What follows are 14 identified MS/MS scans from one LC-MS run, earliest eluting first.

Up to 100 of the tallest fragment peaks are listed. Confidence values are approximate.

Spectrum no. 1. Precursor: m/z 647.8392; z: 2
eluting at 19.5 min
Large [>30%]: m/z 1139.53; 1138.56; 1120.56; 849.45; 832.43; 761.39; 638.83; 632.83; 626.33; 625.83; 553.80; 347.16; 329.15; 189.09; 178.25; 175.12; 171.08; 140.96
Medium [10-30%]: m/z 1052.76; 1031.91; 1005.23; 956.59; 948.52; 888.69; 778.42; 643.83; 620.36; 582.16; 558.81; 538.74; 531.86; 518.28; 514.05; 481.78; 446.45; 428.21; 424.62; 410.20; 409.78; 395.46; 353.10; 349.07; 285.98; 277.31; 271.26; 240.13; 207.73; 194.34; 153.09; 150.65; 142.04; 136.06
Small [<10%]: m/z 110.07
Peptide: STASVASASTTRR 99%
Mods: none
Chemical formula: C50H91N19O21
Fragment matches:
171.08 → b2-H2O
175.12 → y1
189.09 → b2
329.15 → b4-H2O
347.16 → b4
428.21 → b5-H2O
518.28 → y10^2
553.80 → y11^2
638.83 → prec-H2O^2
761.39 → y7-NH3
778.42 → y7
832.43 → y8-NH3
849.45 → y8
948.52 → y9
1120.56 → b12

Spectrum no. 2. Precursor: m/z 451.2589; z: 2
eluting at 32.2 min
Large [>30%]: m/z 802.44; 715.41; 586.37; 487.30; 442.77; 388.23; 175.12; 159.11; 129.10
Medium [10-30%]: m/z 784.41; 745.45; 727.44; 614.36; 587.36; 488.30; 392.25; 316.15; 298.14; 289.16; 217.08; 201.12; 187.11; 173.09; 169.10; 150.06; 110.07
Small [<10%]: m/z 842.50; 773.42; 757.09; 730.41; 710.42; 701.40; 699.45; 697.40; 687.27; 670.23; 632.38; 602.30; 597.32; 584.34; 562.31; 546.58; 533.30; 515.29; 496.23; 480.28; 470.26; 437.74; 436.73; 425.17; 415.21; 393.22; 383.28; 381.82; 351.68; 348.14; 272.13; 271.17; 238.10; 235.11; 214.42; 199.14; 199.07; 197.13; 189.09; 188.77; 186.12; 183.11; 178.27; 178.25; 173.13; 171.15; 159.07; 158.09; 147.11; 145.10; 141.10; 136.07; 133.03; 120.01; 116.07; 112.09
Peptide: VSEVVVNR 99%
Mods: none
Chemical formula: C38H68N12O13
Fragment matches:
112.09 → imm(R-NH3)
158.09 → y1-NH3
159.11 → a2
169.10 → b2-H2O
171.15 → int VV-CO
175.12 → y1
187.11 → b2
189.09 → int SE-CO
199.07 → int SE-H2O
199.14 → int VV
217.08 → int SE
272.13 → y2-NH3
289.16 → y2
298.14 → b3-H2O
316.15 → b3
388.23 → y3
415.21 → b4
487.30 → y4
586.37 → y5
697.40 → y6-H2O
715.41 → y6
802.44 → y7

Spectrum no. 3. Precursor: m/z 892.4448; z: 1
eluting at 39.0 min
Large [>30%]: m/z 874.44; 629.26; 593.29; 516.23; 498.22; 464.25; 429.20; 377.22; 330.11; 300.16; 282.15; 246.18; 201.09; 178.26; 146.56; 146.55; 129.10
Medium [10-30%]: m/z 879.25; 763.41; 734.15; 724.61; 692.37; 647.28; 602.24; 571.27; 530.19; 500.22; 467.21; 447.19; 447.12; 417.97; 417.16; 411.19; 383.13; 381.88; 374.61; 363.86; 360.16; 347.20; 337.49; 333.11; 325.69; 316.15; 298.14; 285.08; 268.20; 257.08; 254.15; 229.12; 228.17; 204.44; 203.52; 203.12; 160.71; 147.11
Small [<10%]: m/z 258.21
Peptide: EAVESMVK 99%
Mods: none
Chemical formula: C37H65N9O14S
Fragment matches:
129.10 → y1-H2O
147.11 → y1
201.09 → b2
228.17 → y2-H2O
229.12 → int VE
246.18 → y2
298.14 → int VES-H2O
300.16 → b3
316.15 → int VES
377.22 → y3
411.19 → b4-H2O
429.20 → b4
447.19 → int VESM
464.25 → y4
498.22 → b5-H2O
516.23 → b5
593.29 → y5
629.26 → b6-H2O
692.37 → y6
763.41 → y7
874.44 → prec-H2O

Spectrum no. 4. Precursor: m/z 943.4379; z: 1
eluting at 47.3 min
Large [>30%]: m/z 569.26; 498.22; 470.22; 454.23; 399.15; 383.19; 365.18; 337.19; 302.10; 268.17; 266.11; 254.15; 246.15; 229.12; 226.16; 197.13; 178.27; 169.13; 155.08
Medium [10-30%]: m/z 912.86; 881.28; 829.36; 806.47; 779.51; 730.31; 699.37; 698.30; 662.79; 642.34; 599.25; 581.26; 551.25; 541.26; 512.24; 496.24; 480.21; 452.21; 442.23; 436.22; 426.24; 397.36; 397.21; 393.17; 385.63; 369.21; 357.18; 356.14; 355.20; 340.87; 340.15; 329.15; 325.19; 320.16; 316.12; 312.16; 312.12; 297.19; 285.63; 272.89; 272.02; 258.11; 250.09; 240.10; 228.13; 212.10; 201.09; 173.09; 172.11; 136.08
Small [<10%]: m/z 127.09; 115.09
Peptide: DEGPVAEQV 99%
Mods: none
Chemical formula: C39H62N10O17
Fragment matches:
228.13 → y2-H2O
246.15 → y2
302.10 → b3
357.18 → y3-H2O
399.15 → b4
470.22 → a5
480.21 → b5-H2O
498.22 → b5
541.26 → a6
551.25 → b6-H2O
569.26 → b6
642.34 → y6
698.30 → b7
699.37 → y7

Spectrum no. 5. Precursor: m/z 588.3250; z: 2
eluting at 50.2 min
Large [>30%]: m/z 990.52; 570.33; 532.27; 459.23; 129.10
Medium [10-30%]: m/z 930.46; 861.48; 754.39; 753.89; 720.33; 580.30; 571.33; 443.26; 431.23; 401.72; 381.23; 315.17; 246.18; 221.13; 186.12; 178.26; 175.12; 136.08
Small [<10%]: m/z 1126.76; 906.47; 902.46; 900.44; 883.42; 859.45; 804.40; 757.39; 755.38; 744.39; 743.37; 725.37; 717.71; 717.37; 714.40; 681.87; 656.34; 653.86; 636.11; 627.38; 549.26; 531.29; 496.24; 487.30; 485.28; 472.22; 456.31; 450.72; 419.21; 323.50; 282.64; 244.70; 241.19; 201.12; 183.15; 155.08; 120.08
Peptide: GKEFSGNPIKV 99%
Mods: none
Chemical formula: C53H86N14O16
Fragment matches:
120.08 → imm(F)
186.12 → b2
246.18 → y2
315.17 → b3
456.31 → y4
549.26 → b5
627.38 → y6
714.40 → y7
720.33 → b7
861.48 → y8
930.46 → b9
990.52 → y9

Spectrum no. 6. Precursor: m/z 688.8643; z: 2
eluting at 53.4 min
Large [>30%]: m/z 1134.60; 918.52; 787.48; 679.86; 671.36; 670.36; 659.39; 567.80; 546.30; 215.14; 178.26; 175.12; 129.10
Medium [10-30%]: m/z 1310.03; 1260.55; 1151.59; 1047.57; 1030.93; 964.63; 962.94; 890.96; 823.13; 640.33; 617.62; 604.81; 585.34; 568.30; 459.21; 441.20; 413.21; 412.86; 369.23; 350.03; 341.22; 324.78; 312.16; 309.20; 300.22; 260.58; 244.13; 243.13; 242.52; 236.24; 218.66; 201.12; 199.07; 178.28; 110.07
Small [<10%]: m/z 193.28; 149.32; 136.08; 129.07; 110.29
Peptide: EISEMKLSVNAR 99%
Mods: none
Chemical formula: C57H101N17O20S
Fragment matches:
175.12 → y1
201.12 → int IS
215.14 → a2
243.13 → b2
312.16 → b3-H2O
441.20 → b4-H2O
459.21 → b4
546.30 → y5
567.80 → y10^2
659.39 → y6
679.86 → prec-H2O^2
787.48 → y7
918.52 → y8
1047.57 → y9
1134.60 → y10

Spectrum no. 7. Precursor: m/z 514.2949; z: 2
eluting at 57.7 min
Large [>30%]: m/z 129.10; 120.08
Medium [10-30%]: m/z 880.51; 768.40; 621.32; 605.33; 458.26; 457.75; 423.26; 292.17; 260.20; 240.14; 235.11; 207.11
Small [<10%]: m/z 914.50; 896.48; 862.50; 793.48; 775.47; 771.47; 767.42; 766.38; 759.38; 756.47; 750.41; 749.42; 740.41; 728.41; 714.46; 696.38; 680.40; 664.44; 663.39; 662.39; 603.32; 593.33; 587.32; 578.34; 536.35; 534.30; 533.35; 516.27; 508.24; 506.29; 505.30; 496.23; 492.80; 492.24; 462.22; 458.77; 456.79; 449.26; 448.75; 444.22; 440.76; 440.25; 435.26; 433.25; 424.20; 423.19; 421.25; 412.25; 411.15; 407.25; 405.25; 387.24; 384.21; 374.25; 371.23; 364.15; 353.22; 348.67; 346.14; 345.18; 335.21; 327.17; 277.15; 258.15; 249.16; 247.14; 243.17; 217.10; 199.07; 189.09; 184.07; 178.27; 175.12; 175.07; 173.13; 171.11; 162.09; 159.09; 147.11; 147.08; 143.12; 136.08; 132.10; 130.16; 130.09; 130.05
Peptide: FSEKIYKL 99%
Mods: none
Chemical formula: C50H78N10O13
Fragment matches:
120.08 → imm(F)
132.10 → y1
136.08 → imm(Y)
207.11 → a2
217.10 → b2-H2O
235.11 → b2
240.14 → int EK-H2O
243.17 → y2-NH3
249.16 → int IY-CO
258.15 → int EK
260.20 → y2
277.15 → int IY
292.17 → int YK
327.17 → int SEK-H2O
345.18 → int SEK
346.14 → b3-H2O
353.22 → int EKI-H2O
364.15 → b3
371.23 → int EKI
405.25 → y3-H2O
423.26 → y3
440.76 → y7^2
448.75 → b7^2
449.26 → b7^2 isotope
458.26 → int SEKI
492.24 → b4
505.30 → prec-H2O^2
533.35 → int KIYK
536.35 → y4
587.32 → b5-H2O
605.33 → b5
664.44 → y5
768.40 → b6
775.47 → y6-H2O
793.48 → y6
862.50 → y7-H2O
880.51 → y7
896.48 → b7

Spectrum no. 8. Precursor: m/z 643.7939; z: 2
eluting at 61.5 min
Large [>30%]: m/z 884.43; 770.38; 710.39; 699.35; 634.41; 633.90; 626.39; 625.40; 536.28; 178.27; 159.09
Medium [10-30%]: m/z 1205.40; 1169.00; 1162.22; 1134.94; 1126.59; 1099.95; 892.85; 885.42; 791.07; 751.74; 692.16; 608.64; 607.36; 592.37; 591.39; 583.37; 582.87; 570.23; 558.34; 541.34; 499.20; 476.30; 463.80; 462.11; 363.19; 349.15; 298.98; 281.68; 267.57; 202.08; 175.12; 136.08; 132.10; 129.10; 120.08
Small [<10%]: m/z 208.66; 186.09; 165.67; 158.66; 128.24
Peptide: ESWNAYPYTR 99%
Mods: none
Chemical formula: C59H79N15O18
Fragment matches:
136.08 → imm(Y)
159.09 → imm(W)
175.12 → y1
499.20 → b4-H2O
536.28 → y4
570.23 → b5-H2O
699.35 → y5
770.38 → y6
884.43 → y7

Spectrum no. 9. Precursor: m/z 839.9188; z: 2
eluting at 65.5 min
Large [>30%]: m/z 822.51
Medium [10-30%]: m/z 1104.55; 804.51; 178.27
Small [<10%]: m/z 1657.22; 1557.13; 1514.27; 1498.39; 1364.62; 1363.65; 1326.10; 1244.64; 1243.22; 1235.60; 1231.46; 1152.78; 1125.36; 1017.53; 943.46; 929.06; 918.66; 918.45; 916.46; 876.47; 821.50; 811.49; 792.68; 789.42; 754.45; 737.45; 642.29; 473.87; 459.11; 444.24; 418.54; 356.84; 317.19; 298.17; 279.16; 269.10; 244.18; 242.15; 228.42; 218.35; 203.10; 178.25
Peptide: TTIQMSVEESTPISR 99%
Mods: none
Chemical formula: C69H119N19O27S
Fragment matches:
203.10 → b2
298.17 → b3-H2O
444.24 → b4
789.42 → y7
918.45 → y8
1017.53 → y9
1104.55 → y10
1235.60 → y11
1363.65 → y12

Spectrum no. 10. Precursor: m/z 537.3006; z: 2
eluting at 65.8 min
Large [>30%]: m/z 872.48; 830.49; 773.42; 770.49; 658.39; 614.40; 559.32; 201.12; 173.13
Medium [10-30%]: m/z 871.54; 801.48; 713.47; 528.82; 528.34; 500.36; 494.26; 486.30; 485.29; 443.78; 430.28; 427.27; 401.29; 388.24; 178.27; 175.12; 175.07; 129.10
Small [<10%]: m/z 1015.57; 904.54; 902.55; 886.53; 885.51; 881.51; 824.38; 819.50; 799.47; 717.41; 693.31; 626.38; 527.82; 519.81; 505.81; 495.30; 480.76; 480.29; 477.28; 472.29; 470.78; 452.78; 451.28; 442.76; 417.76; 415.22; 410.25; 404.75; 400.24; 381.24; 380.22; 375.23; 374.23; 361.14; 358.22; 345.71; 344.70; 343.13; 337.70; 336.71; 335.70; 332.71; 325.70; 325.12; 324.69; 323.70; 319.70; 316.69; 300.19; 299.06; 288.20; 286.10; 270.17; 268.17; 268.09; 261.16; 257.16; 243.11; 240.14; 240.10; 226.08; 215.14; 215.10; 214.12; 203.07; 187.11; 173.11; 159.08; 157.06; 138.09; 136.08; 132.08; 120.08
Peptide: DSTGVNVLLR 99%
Mods: none
Chemical formula: C45H80N14O16
Fragment matches:
175.07 → a2
175.12 → y1
203.07 → b2
286.10 → b3-H2O
288.20 → y2
343.13 → b4-H2O
361.14 → b4
401.29 → y3
427.27 → y8-H2O^2
470.78 → y9-H2O^2
500.36 → y4
614.40 → y5
713.47 → y6
770.49 → y7
871.54 → y8

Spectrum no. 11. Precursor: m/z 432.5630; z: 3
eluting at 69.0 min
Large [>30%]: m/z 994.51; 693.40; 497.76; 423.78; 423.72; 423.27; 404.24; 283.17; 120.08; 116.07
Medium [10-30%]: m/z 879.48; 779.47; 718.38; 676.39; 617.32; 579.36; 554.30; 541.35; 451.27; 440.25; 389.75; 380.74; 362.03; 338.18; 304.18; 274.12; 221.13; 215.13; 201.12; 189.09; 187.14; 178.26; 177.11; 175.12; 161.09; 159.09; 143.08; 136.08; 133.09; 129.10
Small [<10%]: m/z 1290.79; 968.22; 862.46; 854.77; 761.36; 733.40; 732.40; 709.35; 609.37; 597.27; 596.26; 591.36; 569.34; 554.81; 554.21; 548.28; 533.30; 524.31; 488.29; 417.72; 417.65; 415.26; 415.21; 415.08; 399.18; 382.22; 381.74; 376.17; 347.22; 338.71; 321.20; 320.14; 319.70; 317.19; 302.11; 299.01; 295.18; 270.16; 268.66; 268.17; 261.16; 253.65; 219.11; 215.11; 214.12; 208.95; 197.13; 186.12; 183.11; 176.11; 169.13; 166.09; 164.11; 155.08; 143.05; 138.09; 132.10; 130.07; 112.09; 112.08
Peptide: STIDWNKLYR 99%
Mods: none
Chemical formula: C59H90N16O17
Fragment matches:
112.09 → imm(R-NH3)
136.08 → imm(Y)
159.09 → imm(W)
161.09 → a2
175.12 → y1
189.09 → b2
338.18 → y2
440.25 → y6^2
451.27 → y3
497.76 → y7^2
554.30 → y8^2
579.36 → y4
676.39 → y5-NH3
693.40 → y5
862.46 → y6-NH3
879.48 → y6
994.51 → y7

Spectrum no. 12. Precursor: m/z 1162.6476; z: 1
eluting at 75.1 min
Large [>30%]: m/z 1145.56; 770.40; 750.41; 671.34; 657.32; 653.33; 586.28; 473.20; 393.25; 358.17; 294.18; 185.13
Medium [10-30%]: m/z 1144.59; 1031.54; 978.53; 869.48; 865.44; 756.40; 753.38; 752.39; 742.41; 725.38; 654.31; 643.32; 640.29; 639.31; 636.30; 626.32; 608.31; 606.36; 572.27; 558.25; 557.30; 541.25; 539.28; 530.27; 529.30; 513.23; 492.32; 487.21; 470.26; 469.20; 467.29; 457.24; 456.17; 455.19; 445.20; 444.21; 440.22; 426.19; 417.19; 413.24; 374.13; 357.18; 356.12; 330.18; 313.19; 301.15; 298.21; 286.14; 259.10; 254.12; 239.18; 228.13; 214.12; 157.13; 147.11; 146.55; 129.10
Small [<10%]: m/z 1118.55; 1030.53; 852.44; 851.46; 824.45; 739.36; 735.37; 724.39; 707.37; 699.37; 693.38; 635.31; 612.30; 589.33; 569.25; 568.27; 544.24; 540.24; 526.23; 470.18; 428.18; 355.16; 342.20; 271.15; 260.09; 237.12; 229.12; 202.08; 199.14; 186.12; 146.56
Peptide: ALLDGSNVVFK 99%
Mods: none
Chemical formula: C53H87N13O16
Fragment matches:
129.10 → y1-H2O
147.11 → y1
157.13 → a2
185.13 → b2
259.10 → int GSN
260.09 → int DGS
286.14 → int LDG
294.18 → y2
298.21 → b3
301.15 → int SNV
313.19 → int NVV
342.20 → int LLD
358.17 → int GSNV
374.13 → int DGSN
393.25 → y3
413.24 → b4
470.26 → b5
492.32 → y4
529.30 → a6
539.28 → b6-H2O
557.30 → b6
589.33 → y5-NH3
606.36 → y5
653.33 → b7-H2O
654.31 → b7-NH3
671.34 → b7
742.41 → a8
750.41 → y7
752.39 → b8-H2O
753.38 → b8-NH3
770.40 → b8
851.46 → b9-H2O
852.44 → b9-NH3
865.44 → y8
869.48 → b9
978.53 → y9

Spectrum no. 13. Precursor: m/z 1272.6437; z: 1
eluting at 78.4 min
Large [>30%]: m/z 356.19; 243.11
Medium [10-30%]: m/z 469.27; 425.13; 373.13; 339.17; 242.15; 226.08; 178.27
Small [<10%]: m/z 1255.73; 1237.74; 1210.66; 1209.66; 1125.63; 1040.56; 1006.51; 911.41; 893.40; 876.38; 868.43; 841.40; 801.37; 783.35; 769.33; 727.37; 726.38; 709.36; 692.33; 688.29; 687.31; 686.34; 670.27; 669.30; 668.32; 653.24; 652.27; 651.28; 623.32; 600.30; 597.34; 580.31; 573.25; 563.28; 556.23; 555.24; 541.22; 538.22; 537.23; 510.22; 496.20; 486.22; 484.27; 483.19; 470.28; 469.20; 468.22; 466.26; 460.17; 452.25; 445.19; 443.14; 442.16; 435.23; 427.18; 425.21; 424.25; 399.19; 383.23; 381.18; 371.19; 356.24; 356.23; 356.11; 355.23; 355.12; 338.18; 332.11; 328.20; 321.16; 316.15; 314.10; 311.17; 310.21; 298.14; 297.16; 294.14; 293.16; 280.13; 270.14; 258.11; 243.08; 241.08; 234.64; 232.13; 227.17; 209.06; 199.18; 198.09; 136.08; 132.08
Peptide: NQLLQEDSLNV 99%
Mods: none
Chemical formula: C53H89N15O21
Fragment matches:
232.13 → y2
243.11 → b2
298.14 → int DSL-H2O
314.10 → int EDS-H2O
316.15 → int DSL
328.20 → a3
332.11 → int EDS
355.12 → int QED-H2O
355.23 → int QLL
356.19 → b3
371.19 → int LQE
373.13 → int QED
445.19 → int EDSL
460.17 → int QEDS
469.27 → b4
486.22 → int LQED
580.31 → b5-NH3
597.34 → b5
709.36 → b6-NH3
726.38 → b6
841.40 → b7
911.41 → b8-NH3

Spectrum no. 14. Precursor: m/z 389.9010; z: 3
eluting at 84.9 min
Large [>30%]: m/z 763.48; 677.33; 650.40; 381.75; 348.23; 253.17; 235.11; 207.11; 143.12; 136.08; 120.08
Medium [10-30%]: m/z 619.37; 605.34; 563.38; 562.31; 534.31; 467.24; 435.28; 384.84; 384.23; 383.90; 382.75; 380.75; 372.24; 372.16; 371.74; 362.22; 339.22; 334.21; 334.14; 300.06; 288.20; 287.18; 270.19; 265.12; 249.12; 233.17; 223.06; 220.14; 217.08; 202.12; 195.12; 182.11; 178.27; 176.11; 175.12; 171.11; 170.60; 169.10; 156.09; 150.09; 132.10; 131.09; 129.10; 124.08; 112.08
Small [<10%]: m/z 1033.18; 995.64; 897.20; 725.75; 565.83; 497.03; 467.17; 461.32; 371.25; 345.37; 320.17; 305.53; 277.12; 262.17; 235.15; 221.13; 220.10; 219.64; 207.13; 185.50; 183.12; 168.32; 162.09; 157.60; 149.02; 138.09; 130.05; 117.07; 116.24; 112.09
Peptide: AVSFISKFLR 99%
Mods: none
Chemical formula: C56H90N14O13
Fragment matches:
112.09 → imm(R-NH3)
120.08 → imm(F)
143.12 → a2
171.11 → b2
175.12 → y1
270.19 → y2-H2O
288.20 → y2
383.90 → prec-H2O^3
384.23 → prec-NH3^3
435.28 → y3
563.38 → y4
605.34 → b6
650.40 → y5
763.48 → y6

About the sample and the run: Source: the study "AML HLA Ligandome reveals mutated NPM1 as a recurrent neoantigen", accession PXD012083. Organism of origin: Homo sapiens. Experimental condition: clinical group: acute myeloid leukemia; extract: HLA-bound peptides (immunoprecipitation). No enzymatic digestion preceded the measurement of these peptides. Precursor fragmentation: HCD.